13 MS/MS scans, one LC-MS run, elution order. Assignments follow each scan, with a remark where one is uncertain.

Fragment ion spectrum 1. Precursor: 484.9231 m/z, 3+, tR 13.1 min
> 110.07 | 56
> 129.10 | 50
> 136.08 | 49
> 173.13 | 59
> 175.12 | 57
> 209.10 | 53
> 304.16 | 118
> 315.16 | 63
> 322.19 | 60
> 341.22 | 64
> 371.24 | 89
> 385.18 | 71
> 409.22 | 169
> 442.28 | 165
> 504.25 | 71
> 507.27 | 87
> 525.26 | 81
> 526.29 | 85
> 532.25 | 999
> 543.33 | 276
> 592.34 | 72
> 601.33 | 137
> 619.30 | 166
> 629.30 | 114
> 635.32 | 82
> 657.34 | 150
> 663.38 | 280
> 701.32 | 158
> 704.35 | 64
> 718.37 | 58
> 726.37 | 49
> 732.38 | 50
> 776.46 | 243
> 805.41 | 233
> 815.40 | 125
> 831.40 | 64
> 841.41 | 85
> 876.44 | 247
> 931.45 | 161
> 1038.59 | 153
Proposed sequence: TPIAGHASVSLDER
Confidence: good
Molecular formula: C61H101N19O22 | Share of listed intensity explained: 17% | Observed mass: 1451.747 Da
Fragment ions: 175.12 [y1], 304.16 [y2], 619.30 [y5], 718.37 [y6], 805.41 [y7], 876.44 [y8], 110.07 [imm H]

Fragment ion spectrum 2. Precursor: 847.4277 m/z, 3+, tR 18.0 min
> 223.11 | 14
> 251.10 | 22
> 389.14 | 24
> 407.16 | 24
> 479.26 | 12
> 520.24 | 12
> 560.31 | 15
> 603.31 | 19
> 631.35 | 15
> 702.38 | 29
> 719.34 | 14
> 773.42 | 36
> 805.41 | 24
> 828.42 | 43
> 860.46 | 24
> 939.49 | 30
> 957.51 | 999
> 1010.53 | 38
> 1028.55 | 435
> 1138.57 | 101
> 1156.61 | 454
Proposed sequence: not identified
Observed mass: 2539.261 Da
Part of the spectrum fits: SYSSIQAPSAAATAAAAR (2+, m/z 847.43): 251.10 [b2], 560.31 [y6], 631.35 [y7], 773.42 [y9], 860.46 [y10], 957.51 [y11], 1028.55 [y12], 1156.61 [y13]

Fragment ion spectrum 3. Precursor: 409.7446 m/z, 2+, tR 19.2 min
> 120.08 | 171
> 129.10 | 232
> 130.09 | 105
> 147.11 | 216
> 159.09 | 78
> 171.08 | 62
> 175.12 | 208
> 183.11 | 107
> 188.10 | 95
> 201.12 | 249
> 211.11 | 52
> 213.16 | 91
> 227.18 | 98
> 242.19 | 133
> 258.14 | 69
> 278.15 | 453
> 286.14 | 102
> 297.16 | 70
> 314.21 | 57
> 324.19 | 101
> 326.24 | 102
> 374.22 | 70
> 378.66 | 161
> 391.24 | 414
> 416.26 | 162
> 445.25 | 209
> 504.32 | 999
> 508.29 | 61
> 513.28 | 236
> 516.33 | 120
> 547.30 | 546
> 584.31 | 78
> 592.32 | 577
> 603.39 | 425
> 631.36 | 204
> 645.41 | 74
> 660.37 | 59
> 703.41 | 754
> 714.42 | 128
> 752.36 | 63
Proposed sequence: NTVLLMK
Confidence: good
Molecular formula: C36H67N9O10S | Share of listed intensity explained: 39% | Observed mass: 817.475 Da
Fragment ions: 147.11 [y1], 278.15 [y2], 391.24 [y3], 504.32 [y4], 603.39 [y5], 129.10 [y1-H2O], 130.09 [y1-NH3], 297.16 [b3-H2O], 188.10 [a2], 314.21 [int TVL], 326.24 [int VLL]

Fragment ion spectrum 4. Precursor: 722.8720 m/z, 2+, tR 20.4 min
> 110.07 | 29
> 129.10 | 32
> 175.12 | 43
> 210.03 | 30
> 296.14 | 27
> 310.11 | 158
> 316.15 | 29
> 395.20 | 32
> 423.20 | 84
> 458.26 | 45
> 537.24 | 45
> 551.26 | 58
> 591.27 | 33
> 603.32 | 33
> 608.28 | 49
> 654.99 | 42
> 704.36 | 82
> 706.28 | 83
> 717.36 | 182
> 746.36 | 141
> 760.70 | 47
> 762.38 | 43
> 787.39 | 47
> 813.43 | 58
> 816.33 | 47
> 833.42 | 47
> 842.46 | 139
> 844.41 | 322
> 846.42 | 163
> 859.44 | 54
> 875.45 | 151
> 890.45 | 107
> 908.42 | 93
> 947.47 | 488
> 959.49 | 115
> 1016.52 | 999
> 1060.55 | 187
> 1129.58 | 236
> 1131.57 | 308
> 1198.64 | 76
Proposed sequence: GGAGAALGGAATNVMAR
Confidence: good
Molecular formula: C58H101N21O20S | Share of listed intensity explained: 25% | Observed mass: 1443.729 Da
Fragment ions: 175.12 [y1], 762.38 [y7], 833.42 [y8], 890.45 [y9], 947.47 [y10], 1060.55 [y11], 1131.57 [y12], 296.14 [b5-H2O]

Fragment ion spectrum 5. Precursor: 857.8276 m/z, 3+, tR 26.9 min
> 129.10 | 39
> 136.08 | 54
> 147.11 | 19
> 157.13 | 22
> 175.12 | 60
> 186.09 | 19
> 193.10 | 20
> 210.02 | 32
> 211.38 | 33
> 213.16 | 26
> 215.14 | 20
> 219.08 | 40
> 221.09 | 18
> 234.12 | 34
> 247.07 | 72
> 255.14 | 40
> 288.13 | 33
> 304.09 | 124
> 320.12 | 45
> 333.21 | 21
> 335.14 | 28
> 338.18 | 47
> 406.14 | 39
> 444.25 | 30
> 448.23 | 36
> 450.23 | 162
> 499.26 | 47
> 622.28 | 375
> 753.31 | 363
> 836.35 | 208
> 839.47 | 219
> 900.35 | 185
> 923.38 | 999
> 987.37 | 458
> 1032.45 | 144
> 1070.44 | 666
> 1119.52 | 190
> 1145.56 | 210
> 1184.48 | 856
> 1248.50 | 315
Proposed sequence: no reliable match
Observed mass: 2570.461 Da
Part of the spectrum fits: DMGYNFSM[Oxidation]MGDSTSR (2+, m/z 857.83): 175.12 [y1], 247.07 [b2], 304.09 [b3], 450.23 [y4], 622.28 [y6], 753.31 [y7], 1248.50 [y11]

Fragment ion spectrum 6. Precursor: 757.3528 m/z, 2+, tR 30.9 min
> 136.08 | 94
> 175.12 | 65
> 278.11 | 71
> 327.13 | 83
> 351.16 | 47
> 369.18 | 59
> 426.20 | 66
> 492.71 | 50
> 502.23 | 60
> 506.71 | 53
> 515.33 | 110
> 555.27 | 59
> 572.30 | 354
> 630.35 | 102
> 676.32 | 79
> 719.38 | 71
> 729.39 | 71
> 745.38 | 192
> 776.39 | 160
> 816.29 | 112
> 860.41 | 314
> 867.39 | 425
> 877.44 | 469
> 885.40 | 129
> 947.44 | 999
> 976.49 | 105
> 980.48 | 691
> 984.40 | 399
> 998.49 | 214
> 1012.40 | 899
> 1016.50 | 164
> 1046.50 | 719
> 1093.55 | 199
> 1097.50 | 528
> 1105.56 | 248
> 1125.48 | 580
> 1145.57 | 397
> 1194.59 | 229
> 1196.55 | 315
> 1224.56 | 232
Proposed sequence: GGYMEVTGFPNDVK
Confidence: good
Molecular formula: C67H100N16O22S | Share of listed intensity explained: 18% | Observed mass: 1512.691 Da
Fragment ions: 572.30 [y5], 719.38 [y6], 776.39 [y7], 877.44 [y8], 1105.56 [y10], 278.11 [b3], 555.27 [y5-NH3], 860.41 [y8-NH3], 136.08 [imm Y]

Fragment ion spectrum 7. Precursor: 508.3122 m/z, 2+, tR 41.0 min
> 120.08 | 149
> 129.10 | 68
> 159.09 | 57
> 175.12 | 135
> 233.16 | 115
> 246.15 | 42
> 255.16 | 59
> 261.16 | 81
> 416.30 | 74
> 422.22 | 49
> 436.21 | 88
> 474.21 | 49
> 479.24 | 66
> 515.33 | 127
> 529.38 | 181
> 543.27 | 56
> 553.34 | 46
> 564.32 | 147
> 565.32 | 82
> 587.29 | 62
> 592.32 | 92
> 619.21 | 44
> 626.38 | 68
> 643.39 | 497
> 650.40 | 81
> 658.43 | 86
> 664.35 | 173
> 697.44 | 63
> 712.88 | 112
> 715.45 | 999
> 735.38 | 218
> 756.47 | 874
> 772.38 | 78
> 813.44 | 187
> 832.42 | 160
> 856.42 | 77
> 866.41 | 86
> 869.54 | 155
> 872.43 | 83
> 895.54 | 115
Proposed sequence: no confident match
Observed mass: 1014.610 Da

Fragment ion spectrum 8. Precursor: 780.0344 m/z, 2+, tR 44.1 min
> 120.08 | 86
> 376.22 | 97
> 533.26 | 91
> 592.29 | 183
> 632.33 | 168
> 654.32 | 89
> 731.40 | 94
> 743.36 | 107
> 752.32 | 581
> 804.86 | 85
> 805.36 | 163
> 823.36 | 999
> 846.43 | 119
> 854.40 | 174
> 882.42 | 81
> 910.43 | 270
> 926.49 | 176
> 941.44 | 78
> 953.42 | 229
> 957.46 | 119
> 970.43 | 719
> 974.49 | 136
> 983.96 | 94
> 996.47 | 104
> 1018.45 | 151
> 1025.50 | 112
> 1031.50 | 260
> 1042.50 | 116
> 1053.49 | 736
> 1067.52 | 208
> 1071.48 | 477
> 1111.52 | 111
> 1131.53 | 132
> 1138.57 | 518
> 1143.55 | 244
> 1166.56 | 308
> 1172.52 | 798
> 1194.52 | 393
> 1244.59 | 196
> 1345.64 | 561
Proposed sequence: unassigned
Observed mass: 1558.054 Da

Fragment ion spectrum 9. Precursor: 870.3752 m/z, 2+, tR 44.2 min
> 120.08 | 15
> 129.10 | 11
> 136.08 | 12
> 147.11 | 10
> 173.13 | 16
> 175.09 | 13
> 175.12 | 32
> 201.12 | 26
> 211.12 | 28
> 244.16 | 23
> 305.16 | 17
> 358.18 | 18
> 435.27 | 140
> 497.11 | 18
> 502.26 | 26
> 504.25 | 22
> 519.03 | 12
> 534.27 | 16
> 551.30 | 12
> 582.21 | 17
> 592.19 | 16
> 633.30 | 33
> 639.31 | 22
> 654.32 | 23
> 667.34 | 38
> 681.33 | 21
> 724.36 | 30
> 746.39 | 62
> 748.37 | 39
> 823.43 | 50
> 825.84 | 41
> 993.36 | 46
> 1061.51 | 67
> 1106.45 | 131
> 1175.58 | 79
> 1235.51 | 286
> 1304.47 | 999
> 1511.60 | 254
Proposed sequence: no peptide assigned
Observed mass: 1738.736 Da

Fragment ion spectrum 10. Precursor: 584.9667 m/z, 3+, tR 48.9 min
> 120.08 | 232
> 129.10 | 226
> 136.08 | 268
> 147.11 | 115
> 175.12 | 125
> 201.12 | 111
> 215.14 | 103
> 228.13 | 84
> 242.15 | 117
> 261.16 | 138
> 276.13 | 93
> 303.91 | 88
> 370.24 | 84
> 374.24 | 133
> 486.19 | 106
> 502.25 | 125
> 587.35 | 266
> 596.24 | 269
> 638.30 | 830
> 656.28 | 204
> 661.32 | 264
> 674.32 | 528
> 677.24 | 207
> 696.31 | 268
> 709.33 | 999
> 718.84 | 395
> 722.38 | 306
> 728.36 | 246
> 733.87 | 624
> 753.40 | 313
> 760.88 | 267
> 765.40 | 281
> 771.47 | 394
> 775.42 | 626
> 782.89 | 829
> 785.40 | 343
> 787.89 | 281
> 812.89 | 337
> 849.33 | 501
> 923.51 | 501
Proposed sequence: unidentified
Observed mass: 1751.878 Da

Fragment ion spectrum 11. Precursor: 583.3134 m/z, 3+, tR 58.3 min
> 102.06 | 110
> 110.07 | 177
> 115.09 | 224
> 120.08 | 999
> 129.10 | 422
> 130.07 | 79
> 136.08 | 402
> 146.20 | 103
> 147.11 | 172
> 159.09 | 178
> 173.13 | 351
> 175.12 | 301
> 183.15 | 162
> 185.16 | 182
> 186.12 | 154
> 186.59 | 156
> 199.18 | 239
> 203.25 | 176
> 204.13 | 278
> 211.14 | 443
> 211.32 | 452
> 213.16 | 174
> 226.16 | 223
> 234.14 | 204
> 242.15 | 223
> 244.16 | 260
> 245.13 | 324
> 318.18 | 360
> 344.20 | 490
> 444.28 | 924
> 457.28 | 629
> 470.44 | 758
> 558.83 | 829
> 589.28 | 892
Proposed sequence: none found
Observed mass: 1746.918 Da

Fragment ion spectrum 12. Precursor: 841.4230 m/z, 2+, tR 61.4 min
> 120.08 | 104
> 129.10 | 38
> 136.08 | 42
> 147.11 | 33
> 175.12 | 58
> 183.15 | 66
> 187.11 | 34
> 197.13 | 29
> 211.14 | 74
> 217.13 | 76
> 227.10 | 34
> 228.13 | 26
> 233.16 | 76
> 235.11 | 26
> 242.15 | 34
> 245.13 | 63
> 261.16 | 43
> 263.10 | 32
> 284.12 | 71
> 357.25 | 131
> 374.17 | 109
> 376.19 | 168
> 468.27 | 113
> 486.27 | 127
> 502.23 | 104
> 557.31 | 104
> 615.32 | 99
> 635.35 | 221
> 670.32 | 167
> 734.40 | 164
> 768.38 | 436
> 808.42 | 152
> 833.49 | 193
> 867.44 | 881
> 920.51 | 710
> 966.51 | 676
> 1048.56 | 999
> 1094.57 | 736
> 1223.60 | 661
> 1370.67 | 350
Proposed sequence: DVPFEQVVSYITER
Confidence: good
Molecular formula: C76H116N18O25 | Share of listed intensity explained: 48% | Observed mass: 1680.831 Da
Fragment ions: 175.12 [y1], 768.38 [y6], 867.44 [y7], 966.51 [y8], 1094.57 [y9], 1223.60 [y10], 1370.67 [y11], 187.11 [a2], 228.13 [int QV], 120.08 [imm F], 136.08 [imm Y]

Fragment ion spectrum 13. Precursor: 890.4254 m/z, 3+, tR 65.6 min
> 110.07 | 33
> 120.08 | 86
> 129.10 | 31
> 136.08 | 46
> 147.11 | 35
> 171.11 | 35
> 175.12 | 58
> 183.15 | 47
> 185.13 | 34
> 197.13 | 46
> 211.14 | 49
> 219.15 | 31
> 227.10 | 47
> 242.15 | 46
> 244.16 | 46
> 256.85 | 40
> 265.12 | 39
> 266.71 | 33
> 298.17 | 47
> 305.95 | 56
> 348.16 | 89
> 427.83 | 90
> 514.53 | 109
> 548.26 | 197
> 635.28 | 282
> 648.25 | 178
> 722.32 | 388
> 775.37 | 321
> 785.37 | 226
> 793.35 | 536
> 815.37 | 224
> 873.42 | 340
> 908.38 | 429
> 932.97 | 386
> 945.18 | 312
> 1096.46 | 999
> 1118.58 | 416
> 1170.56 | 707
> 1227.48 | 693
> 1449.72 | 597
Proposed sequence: AEAEQFVLEALGLAMSTDASSGGC[Carbamidomethyl]VR
Confidence: good
Molecular formula: C111H181N31O41S2 | Share of listed intensity explained: 48% | Observed mass: 2668.254 Da
Fragment ions: 175.12 [y1], 548.26 [y5], 635.28 [y6], 722.32 [y7], 793.35 [y8], 908.38 [y9], 1096.46 [y11], 1227.48 [y12], 775.37 [b7], 242.15 [int ALG], 120.08 [imm F]

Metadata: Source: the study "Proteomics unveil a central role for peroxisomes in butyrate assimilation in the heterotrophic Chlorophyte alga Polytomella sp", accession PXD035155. The analysed material came from Polytomella sp. SAG 198.80. Sample details: strain: SAG 198.80; material: cells; medium: HBP medium with butyrate (1 gC/L); time: exponential growth phase. The peptides result from digestion with trypsin. Instrument = Q Exactive HF.